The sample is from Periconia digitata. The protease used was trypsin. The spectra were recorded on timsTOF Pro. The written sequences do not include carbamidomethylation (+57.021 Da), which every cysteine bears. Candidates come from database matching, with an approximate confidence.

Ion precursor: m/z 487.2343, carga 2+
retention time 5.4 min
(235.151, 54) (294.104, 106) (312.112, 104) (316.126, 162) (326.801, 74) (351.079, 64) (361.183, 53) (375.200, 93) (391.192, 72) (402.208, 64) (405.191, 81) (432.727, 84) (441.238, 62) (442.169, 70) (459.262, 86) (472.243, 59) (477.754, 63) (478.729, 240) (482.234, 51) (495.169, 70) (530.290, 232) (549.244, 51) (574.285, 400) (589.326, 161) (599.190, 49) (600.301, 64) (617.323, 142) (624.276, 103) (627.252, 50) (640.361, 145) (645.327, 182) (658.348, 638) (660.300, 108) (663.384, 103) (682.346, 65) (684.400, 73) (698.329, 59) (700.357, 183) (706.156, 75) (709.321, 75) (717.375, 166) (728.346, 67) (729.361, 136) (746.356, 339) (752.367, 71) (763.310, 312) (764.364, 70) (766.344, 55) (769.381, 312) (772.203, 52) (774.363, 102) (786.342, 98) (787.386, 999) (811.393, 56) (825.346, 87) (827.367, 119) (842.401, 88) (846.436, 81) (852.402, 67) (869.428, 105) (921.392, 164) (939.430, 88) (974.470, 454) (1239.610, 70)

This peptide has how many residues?
Residues: 8.

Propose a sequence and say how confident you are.
WEQAQPSK
Match probability: 0.98

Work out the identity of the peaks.
316.13 [b2+]; 441.24 [y4-H2O+]; 459.26 [y4+]; 478.73 [parent-NH3++]; 530.29 [y5+]; 658.35 [y6+]; 769.38 [y7-H2O+]; 787.39 [y7+]; 827.37 [b7+]

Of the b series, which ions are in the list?
b2 and b7.

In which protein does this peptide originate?
Uncharacterized protein (PDIGIT_LOCUS15482, A0A9W4XZE0), residues 262 to 269.

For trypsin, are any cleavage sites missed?
Missed sites: 0.

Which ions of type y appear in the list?
y4, y5, y6 and y7.